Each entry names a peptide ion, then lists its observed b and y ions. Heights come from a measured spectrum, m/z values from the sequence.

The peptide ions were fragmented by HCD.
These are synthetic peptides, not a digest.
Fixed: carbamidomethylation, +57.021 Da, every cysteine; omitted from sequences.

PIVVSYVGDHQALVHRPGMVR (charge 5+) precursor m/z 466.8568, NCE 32
	mz: 175.12; i: 217; ion: y1
	mz: 203.12; i: 31; ion: y3++
	mz: 211.14; i: 410; ion: b2
	mz: 310.21; i: 318; ion: b3
	mz: 358.21; i: 69; ion: y6++
	mz: 409.28; i: 122; ion: b4
	mz: 426.73; i: 171; ion: y7++
	mz: 462.25; i: 61; ion: y4
	mz: 467.59; i: 680; ion: y12+++
	mz: 476.27; i: 279; ion: y8++
	mz: 496.31; i: 160; ion: b5
	mz: 505.94; i: 79; ion: y13+++
	mz: 524.94; i: 999; ion: y14+++
	mz: 532.81; i: 125; ion: y9++
	mz: 557.97; i: 680; ion: y15+++
	mz: 559.30; i: 174; ion: y5
	mz: 568.33; i: 478; ion: y10++
	mz: 612.32; i: 163; ion: y16+++
	mz: 632.36; i: 440; ion: y11++
	mz: 641.33; i: 208; ion: y17+++
	mz: 659.38; i: 65; ion: b6
	mz: 674.35; i: 65; ion: y18+++
	mz: 700.89; i: 138; ion: y12++
	mz: 758.40; i: 46; ion: y13++
	mz: 786.91; i: 131; ion: y14++
	mz: 836.45; i: 109; ion: y15++

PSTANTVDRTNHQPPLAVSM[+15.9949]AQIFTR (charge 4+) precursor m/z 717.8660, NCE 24
	mz: 175.12; i: 126; ion: y1
	mz: 185.09; i: 73; ion: b2
	mz: 276.17; i: 181; ion: y2
	mz: 286.14; i: 38; ion: b3
	mz: 332.69; i: 32; ion: y5++
	mz: 368.21; i: 42; ion: y6++
	mz: 423.24; i: 607; ion: y3
	mz: 441.73; i: 132; ion: y7++
	mz: 474.90; i: 174; ion: b13+++
	mz: 485.24; i: 591; ion: y8++
	mz: 507.25; i: 56; ion: b14+++
	mz: 534.78; i: 206; ion: y9++
	mz: 536.32; i: 613; ion: y4
	mz: 577.29; i: 211; ion: b16+++
	mz: 600.97; i: 749; ion: b17+++
	mz: 633.99; i: 346; ion: b18+++
	mz: 647.81; i: 76; ion: b12++
	mz: 663.00; i: 405; ion: b19+++
	mz: 664.38; i: 694; ion: y5
	mz: 671.34; i: 102; ion: b7
	mz: 711.84; i: 694; ion: b13++
	mz: 712.02; i: 738; ion: b20+++
	mz: 723.89; i: 385; ion: y13++
	mz: 735.41; i: 798; ion: y6
	mz: 735.70; i: 202; ion: b21+++
	mz: 760.37; i: 93; ion: b14++
	mz: 778.38; i: 274; ion: b22+++
	mz: 816.08; i: 130; ion: b23+++
	mz: 865.43; i: 272; ion: b16++
	mz: 882.45; i: 288; ion: y7
	mz: 900.95; i: 999; ion: b17++
	mz: 913.47; i: 97; ion: y16++
	mz: 924.47; i: 74; ion: y25+++
	mz: 950.49; i: 724; ion: b18++
	mz: 969.48; i: 549; ion: y8
	mz: 994.00; i: 167; ion: b19++
	mz: 1067.52; i: 109; ion: b20++
	mz: 1068.55; i: 144; ion: y9
	mz: 1103.04; i: 70; ion: b21++
	mz: 1167.07; i: 79; ion: b22++
	mz: 1422.67; i: 97; ion: b13

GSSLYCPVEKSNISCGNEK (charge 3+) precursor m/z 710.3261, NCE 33
	mz: 145.06; i: 50; ion: b2
	mz: 147.11; i: 53; ion: y1
	mz: 232.09; i: 66; ion: b3
	mz: 276.16; i: 35; ion: y2
	mz: 345.18; i: 71; ion: b4
	mz: 390.20; i: 33; ion: y3
	mz: 447.22; i: 114; ion: y4
	mz: 508.24; i: 38; ion: b5
	mz: 568.77; i: 48; ion: y10++
	mz: 607.25; i: 122; ion: y5
	mz: 633.29; i: 90; ion: y11++
	mz: 682.83; i: 61; ion: y12++
	mz: 694.28; i: 429; ion: y6
	mz: 731.35; i: 999; ion: y13++
	mz: 807.37; i: 106; ion: y7
	mz: 811.37; i: 541; ion: y14++
	mz: 864.39; i: 16; ion: b8
	mz: 892.90; i: 320; ion: y15++
	mz: 921.41; i: 120; ion: y8
	mz: 949.44; i: 56; ion: y16++
	mz: 992.96; i: 69; ion: y17++
	mz: 1008.44; i: 329; ion: y9
	mz: 1136.54; i: 180; ion: y10
	mz: 1265.58; i: 138; ion: y11
	mz: 1364.65; i: 37; ion: y12
	mz: 1461.70; i: 151; ion: y13

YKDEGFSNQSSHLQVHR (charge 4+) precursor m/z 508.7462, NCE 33
	mz: 175.12; i: 466; ion: y1
	mz: 292.17; i: 115; ion: b2
	mz: 312.18; i: 383; ion: y2
	mz: 326.70; i: 60; ion: y5++
	mz: 370.67; i: 42; ion: b6++
	mz: 395.23; i: 428; ion: y6++
	mz: 407.19; i: 104; ion: b3
	mz: 411.25; i: 378; ion: y3
	mz: 431.55; i: 41; ion: y11+++
	mz: 438.74; i: 328; ion: y7++
	mz: 471.20; i: 65; ion: b8++
	mz: 482.26; i: 999; ion: y8++
	mz: 536.24; i: 43; ion: b4
	mz: 539.30; i: 600; ion: y4
	mz: 546.29; i: 324; ion: y9++
	mz: 593.26; i: 310; ion: b5
	mz: 603.31; i: 599; ion: y10++
	mz: 623.64; i: 120; ion: y16+++
	mz: 646.83; i: 639; ion: y11++
	mz: 652.39; i: 411; ion: y5
	mz: 740.33; i: 307; ion: b6
	mz: 748.87; i: 78; ion: y13++
	mz: 789.45; i: 135; ion: y6
	mz: 827.36; i: 80; ion: b7
	mz: 876.48; i: 141; ion: y7
	mz: 941.40; i: 55; ion: b8
	mz: 963.51; i: 105; ion: y8

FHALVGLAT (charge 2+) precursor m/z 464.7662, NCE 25
	mz: 120.07; i: 643; ion: y1
	mz: 191.10; i: 379; ion: y2
	mz: 285.13; i: 224; ion: b2
	mz: 304.19; i: 8; ion: y3
	mz: 313.18; i: 5; ion: b6++
	mz: 356.17; i: 115; ion: b3
	mz: 361.21; i: 10; ion: y4
	mz: 369.72; i: 104; ion: b7++
	mz: 391.23; i: 59; ion: y8++
	mz: 405.24; i: 37; ion: b8++
	mz: 460.28; i: 6; ion: y5
	mz: 469.26; i: 103; ion: b4
	mz: 568.32; i: 151; ion: b5
	mz: 625.35; i: 452; ion: b6
	mz: 738.43; i: 999; ion: b7
	mz: 809.47; i: 559; ion: b8

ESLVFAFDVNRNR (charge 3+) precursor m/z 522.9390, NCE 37
	mz: 175.12; i: 88; ion: y1
	mz: 217.08; i: 65; ion: b2
	mz: 223.14; i: 2; ion: y3++
	mz: 280.16; i: 11; ion: y4++
	mz: 289.16; i: 37; ion: y2
	mz: 329.69; i: 403; ion: y5++
	mz: 387.20; i: 45; ion: y6++
	mz: 429.23; i: 7; ion: b4
	mz: 445.26; i: 7; ion: y3
	mz: 460.74; i: 126; ion: y7++
	mz: 496.26; i: 383; ion: y8++
	mz: 559.31; i: 13; ion: y4
	mz: 569.79; i: 999; ion: y9++
	mz: 619.33; i: 336; ion: y10++
	mz: 658.37; i: 27; ion: y5
	mz: 675.87; i: 98; ion: y11++
	mz: 719.38; i: 39; ion: y12++
	mz: 773.40; i: 16; ion: y6
	mz: 920.47; i: 13; ion: y7
	mz: 991.51; i: 13; ion: y8
	mz: 1122.55; i: 12; ion: b10
	mz: 1138.58; i: 4; ion: y9

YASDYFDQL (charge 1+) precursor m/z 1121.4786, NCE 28
	mz: 235.11; i: 408; ion: b2
	mz: 260.16; i: 275; ion: y2
	mz: 322.14; i: 124; ion: b3
	mz: 375.19; i: 151; ion: y3
	mz: 437.17; i: 999; ion: b4
	mz: 522.26; i: 223; ion: y4
	mz: 600.23; i: 631; ion: b5
	mz: 685.32; i: 94; ion: y5
	mz: 747.30; i: 514; ion: b6
	mz: 862.33; i: 598; ion: b7
	mz: 990.38; i: 261; ion: b8

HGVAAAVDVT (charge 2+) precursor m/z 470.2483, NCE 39
	mz: 110.07; i: 435; ion: imm. H
	mz: 120.07; i: 448; ion: y1
	mz: 195.09; i: 438; ion: b2
	mz: 219.13; i: 87; ion: y2
	mz: 294.16; i: 405; ion: b3
	mz: 365.19; i: 354; ion: b4
	mz: 436.23; i: 557; ion: b5
	mz: 507.27; i: 999; ion: b6
	mz: 606.34; i: 189; ion: b7
	mz: 721.36; i: 539; ion: b8
	mz: 820.43; i: 18; ion: b9